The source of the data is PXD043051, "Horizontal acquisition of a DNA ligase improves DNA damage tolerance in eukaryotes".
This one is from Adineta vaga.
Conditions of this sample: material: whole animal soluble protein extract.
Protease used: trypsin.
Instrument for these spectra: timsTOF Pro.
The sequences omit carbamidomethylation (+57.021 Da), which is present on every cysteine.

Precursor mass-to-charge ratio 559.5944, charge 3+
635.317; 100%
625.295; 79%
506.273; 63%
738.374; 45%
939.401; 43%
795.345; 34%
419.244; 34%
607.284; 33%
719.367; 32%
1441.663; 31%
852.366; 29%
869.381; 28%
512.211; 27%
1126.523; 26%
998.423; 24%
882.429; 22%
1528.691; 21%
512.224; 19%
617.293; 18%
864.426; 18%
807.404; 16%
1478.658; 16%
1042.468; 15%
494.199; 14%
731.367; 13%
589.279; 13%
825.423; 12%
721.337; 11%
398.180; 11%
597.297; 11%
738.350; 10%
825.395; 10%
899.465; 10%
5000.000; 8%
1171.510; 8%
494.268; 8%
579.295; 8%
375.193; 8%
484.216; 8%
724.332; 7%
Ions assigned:
y3 +PFR	419.244
y4 +S	506.273
y5 +E	635.317
y6 +C	795.345
y6(2+)	398.180
y7 +G	852.366
y8 +S	939.401
b5	512.211
b6 +I	625.295
b7 +I	738.374
b8 +S	825.423
b9 +G	882.429
b10 +C	1042.468
b11 +E	1171.510
b5-H2O	494.199
b6-H2O	607.284
b8-H2O	807.404
b9-H2O	864.426
a5	484.216
a6	597.297
Putative IDs:
1. DGTHTIISGCESPFR: very strong
Mods: only the fixed ones
Calculated mass: 1675.7624 Da
Precursor mass error: -0.6 ppm
Matched intensity: 66%
Neutral mass: 1675.761 Da
Order taken from the database: D1-T5, P13-R15